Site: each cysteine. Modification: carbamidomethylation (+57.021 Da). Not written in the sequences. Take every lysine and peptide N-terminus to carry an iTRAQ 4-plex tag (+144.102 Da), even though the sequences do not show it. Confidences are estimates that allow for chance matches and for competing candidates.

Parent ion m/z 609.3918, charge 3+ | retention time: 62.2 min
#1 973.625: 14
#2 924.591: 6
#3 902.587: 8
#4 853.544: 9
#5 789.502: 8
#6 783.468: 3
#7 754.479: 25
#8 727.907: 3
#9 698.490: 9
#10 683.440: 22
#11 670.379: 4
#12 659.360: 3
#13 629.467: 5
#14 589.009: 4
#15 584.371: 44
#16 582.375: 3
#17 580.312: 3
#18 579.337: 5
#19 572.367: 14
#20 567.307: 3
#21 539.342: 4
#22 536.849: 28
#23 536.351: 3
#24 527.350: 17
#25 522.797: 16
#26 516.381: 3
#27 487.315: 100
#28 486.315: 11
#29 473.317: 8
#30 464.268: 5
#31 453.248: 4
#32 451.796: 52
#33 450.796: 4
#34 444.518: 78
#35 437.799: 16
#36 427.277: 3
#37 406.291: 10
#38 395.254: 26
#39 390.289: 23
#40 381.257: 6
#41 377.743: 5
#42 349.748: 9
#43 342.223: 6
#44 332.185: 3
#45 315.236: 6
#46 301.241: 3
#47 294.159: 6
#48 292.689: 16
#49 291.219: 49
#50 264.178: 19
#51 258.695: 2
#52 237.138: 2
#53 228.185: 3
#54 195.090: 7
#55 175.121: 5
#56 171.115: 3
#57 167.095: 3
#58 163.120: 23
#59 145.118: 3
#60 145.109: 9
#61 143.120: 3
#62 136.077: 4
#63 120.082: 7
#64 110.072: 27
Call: KVLCLAVAVGHVK - 0.90
Elemental formula: C75[13C]9H148N21[15N]3O18S
Precursor mass error: +10.9 ppm
Explained intensity: 68%
From protein: Large ribosomal subunit protein uL1 (RPL10A, P62906)
Observed mass: 1825.154 Da
Residues the ladder does not order: K1-V2
Fragment assignments: 291.219 -> y(1) | 390.289 -> y(2) | 527.350 -> y(3) | 264.178 -> y(3)++ | 584.371 -> y(4) | 292.689 -> y(4)++ | 683.440 -> y(5) | 342.223 -> y(5)++ | 754.479 -> y(6) | 377.743 -> y(6)++ | 853.544 -> y(7) | 427.277 -> y(7)++ | 924.591 -> y(8) | 516.381 -> b(2) | 258.695 -> b(2)++ | 629.467 -> b(3) | 315.236 -> b(3)++ | 789.502 -> b(4) | 395.254 -> b(4)++ | 902.587 -> b(5) | 451.796 -> b(5)++ | 973.625 -> b(6) | 487.315 -> b(6)++ | 536.849 -> b(7)++ | 572.367 -> b(8)++ | 143.120 -> internal AV-CO | 167.095 -> internal GH-CO | 171.115 -> internal AV | 195.090 -> internal GH | 237.138 -> internal HV | 294.159 -> internal VGH | 110.072 -> immonium H | 145.109 -> tag ion

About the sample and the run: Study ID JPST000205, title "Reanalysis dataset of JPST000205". organism=Homo sapiens. iTRAQ 4-plex labelled peptides from HCT116 clones, SCX fractionation, reversed-phase LC-MS/MS on LTQ Orbitrap Velos with HCD (and CID) fragmentation. The sample: strain: HCT116; material: cells; health: colorectal cancer; itraq mix: metastatic clone (116, 117) vs non-metastatic parent clone (114, 115). The digest was prepared with trypsin. Spectra were acquired on LTQ Orbitrap Velos.